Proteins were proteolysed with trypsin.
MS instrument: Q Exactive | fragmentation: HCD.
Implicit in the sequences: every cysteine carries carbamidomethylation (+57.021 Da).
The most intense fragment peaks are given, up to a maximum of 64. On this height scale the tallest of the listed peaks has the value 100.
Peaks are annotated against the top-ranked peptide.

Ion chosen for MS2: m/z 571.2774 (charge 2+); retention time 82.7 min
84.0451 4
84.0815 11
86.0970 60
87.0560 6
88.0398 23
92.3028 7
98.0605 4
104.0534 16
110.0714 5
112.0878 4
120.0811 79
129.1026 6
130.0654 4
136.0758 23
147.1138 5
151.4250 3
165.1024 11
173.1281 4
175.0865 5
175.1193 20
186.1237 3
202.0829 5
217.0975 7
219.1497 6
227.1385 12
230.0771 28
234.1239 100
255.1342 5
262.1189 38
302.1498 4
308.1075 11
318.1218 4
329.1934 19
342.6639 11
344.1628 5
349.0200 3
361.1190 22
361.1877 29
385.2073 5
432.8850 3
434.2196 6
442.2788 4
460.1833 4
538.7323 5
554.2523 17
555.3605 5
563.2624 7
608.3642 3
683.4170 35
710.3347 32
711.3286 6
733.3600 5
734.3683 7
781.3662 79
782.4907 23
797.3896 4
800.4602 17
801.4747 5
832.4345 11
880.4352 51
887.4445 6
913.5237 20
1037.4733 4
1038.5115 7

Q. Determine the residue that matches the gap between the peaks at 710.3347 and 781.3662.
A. The gap amounts to 71.0315; the matching residue is alanine (A) at residue mass 71.0371.

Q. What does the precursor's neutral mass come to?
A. Mass (neutral) 1140.540 Da, computed as (m/z − 1.00728) × 2.

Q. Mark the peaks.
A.
  84.0451 immonium E-H2O
  87.0560 a1
  112.0878 immonium R-NH3
  120.0811 immonium F
  175.1193 y1
  234.1239 a2
  262.1189 b2
  318.1218 y2-NH3
  344.1628 b3-NH3
  361.1877 b3
  434.2196 y3
  563.2624 y4
  710.3347 y5
  781.3662 y6
  880.4352 y7

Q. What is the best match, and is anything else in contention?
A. NFVAFEVCR
Posterior probability: 0.99